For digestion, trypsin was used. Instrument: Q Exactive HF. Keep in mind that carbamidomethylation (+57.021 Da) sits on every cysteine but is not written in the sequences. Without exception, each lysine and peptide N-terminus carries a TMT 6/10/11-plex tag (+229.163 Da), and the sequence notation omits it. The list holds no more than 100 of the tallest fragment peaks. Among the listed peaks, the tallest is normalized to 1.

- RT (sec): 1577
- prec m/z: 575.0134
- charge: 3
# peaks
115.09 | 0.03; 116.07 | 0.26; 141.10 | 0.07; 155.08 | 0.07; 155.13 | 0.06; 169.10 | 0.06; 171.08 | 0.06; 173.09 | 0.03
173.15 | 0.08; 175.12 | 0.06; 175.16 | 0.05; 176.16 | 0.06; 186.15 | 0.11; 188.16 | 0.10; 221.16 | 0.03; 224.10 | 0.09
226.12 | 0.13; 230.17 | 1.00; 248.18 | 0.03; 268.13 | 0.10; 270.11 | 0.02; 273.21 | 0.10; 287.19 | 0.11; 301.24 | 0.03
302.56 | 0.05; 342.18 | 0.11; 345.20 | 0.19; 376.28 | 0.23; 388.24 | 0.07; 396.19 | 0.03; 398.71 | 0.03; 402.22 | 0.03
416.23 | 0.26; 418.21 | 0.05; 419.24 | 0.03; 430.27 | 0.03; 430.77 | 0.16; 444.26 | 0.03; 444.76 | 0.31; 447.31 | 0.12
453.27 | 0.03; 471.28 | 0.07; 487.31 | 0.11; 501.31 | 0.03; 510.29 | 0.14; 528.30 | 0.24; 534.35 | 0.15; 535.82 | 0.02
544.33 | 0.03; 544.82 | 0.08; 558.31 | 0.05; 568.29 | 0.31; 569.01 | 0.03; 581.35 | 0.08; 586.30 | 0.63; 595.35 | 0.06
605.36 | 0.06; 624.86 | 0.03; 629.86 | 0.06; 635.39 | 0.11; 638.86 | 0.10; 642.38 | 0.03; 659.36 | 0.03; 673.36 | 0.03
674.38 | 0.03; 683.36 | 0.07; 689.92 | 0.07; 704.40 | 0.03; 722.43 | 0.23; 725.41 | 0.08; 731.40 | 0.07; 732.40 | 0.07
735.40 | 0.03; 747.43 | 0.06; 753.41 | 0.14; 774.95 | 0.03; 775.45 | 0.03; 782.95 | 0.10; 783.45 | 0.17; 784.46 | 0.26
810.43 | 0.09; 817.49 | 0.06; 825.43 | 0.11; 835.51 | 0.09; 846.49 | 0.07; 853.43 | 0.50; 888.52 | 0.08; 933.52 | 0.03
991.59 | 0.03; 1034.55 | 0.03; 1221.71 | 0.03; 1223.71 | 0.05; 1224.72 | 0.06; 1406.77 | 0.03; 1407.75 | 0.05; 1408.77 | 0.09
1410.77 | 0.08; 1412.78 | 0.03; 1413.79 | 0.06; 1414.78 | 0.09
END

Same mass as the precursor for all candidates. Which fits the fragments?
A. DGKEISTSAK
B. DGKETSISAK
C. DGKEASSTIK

Choose A, DGKEISTSAK. Tally of matched b and y ions: 16 for A, 12 for B and 8 for C.

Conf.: almost certain
Fragment matches: cleaved tag = 230.17; b1 = 345.20; y1 = 376.28; b2 = 402.22; b4++ = 444.76; y2 = 447.31; b5++ = 501.31; y3 = 534.35; b6-H2O++ = 535.82; internal GKE = 544.33; b6++ = 544.82; precursor-H2O+++ = 569.01; b7++ = 595.35; b8-H2O++ = 629.86; y4 = 635.39; b8++ = 638.86; b9++ = 674.38; y9++ = 689.92; y5 = 722.43; y6 = 835.51; b4 = 888.52